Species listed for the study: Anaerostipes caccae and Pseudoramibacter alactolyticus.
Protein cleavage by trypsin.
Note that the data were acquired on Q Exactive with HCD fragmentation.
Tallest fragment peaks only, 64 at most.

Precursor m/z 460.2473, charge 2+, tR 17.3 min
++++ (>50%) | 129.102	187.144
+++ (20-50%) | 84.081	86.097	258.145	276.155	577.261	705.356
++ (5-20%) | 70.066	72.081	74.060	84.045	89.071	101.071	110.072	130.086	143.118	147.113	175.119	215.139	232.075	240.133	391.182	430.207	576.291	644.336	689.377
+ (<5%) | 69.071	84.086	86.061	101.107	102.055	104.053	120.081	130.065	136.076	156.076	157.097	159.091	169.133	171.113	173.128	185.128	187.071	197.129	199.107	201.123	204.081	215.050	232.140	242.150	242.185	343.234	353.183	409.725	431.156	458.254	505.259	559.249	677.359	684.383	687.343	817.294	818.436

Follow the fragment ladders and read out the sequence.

The precursor ion at m/z 460.2473 carries charge 2+, so its neutral mass is 918.480 Da.

y series read C-terminus first; origin at water plus a proton (19.018):
y1 147.113: +128.095 = K
y2 276.155: +129.042 = E
y3 391.182: +115.027 = D
y4 577.261: +186.079 = W
y5 705.356: +128.095 = K
y6 818.436: +113.080 = L/I
From the last y ion to the whole peptide (MH+): 101.05 = T

In the b series, reading runs from the N-terminus and begins at a proton (1.007):
b2 215.139: +214.132 = a gap, perhaps L/I + T
b3 343.234: +128.095 = K
b5 644.336: +301.102 = a gap, perhaps D + W
What is left from the last b ion to MH+ less water: 257.14 = a gap, perhaps E + K, or R + T

Match = TLKWDEK, mass (calc.) = 918.481 Da. Note that the steps do not separate L from I.

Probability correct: 99%
Assignments: 74.06 = a(1), 84.05 = imm. E-H2O, 84.08 = imm. K-NH3, 86.10 = imm. L/I, 101.11 = imm. K, 102.06 = imm. E, 129.10 = y(1)-H2O, 130.09 = y(1)-NH3, 147.11 = y(1), 159.09 = imm. W, 187.14 = a(2), 197.13 = b(2)-H2O, 215.14 = b(2), 242.19 = int. LK, 258.15 = y(2)-H2O, 276.16 = y(2), 343.23 = b(3), 353.18 = y(5)²⁺, 391.18 = y(3), 409.73 = y(6)²⁺, 430.21 = int. KWD, 431.16 = int. WDE, 559.25 = y(4)-H2O, 577.26 = y(4), 644.34 = b(5), 687.34 = y(5)-H2O, 705.36 = y(5), 818.44 = y(6)